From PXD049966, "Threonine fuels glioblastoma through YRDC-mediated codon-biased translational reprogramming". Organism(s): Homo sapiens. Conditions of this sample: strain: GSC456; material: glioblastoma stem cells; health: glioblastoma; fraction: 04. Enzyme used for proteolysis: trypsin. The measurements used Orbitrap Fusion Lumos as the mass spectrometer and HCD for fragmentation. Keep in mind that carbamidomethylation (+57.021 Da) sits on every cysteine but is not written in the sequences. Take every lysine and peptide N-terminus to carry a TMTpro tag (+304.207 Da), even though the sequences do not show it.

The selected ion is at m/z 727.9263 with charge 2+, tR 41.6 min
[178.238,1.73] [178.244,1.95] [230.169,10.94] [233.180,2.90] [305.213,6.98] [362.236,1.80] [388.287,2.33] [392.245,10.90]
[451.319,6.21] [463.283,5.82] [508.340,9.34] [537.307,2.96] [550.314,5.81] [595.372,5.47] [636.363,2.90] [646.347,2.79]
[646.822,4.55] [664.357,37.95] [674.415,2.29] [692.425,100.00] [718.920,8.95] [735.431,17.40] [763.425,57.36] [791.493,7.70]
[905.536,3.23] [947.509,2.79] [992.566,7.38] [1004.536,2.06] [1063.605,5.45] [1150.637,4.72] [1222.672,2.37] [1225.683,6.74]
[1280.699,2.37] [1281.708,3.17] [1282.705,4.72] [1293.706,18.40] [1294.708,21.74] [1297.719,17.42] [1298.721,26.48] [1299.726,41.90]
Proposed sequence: SASNVPSGK
Est. probability: 99%
Formula: C50[13C]14H109N13[15N]4O20; Monoisotopic mass: 1453.8386 Da; Matched intensity: 63%; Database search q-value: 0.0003; Species: Homo sapiens; Precursor neutral mass: 1453.838 Da; Stretches of unproven order: none
Matched peaks:
whole tag: 305.213
b1: 392.245
y1: 451.319
b2: 463.283
y2: 508.340
b3: 550.314
y3: 595.372
a4: 636.363
b4-H2O: 646.347
b4: 664.357
y4-H2O: 674.415
y4: 692.425
p-H2O^2: 718.920
a5: 735.431
b5: 763.425
y5: 791.493
y6: 905.536
b7: 947.509
y7: 992.566
b8: 1004.536
y8: 1063.605